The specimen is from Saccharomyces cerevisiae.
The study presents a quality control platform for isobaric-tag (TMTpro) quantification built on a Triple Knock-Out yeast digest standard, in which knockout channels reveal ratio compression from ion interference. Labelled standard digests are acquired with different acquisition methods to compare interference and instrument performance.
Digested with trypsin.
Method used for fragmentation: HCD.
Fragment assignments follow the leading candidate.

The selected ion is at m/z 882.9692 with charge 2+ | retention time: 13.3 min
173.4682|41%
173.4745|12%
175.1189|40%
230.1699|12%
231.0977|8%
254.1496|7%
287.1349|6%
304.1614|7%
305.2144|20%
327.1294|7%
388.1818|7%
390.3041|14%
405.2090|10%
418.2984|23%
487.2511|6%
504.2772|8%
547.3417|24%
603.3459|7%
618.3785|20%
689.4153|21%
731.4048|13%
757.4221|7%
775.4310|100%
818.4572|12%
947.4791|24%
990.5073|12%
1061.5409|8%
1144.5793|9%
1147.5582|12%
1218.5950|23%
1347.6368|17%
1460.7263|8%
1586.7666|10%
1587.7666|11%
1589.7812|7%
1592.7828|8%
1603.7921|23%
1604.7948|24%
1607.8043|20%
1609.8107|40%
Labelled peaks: {"175.12": "y1+ +R", "304.16": "y2+ +E", "405.21": "y3+ +T", "504.28": "y4+ +V", "603.35": "y5+ +V", "775.43": "y7+ +AT", "947.48": "y9+ +GD", "1147.56": "y11+ +AE", "1218.60": "y12+ +A", "1347.64": "y13+ +E", "418.30": "b1+ +(itraq8)-L", "547.34": "b2+ +E", "618.38": "b3+ +A", "689.42": "b4+ +A", "818.46": "b5+ +E", "990.51": "b7+ +GD", "1061.54": "b8+ +A", "287.13": "y2-NH3+", "388.18": "y3-NH3+", "487.25": "y4-NH3+", "757.42": "y7-H2O+", "1144.58": "b9-H2O+", "390.30": "a1+", "231.10": "int TE", "305.21": "whole tag"}
Possible identities:
* (itraq8)-LEAAEGDATVVTER (99%)
Calculated mass: 1763.9208 Da
Matched intensity: 65%
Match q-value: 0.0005
Source protein: Heterogeneous nuclear rnp K-like protein 2 (HEK2, P38199)
Taxon: Saccharomyces cerevisiae
Measured neutral mass: 1763.924 Da
Order taken from the database: G6-D7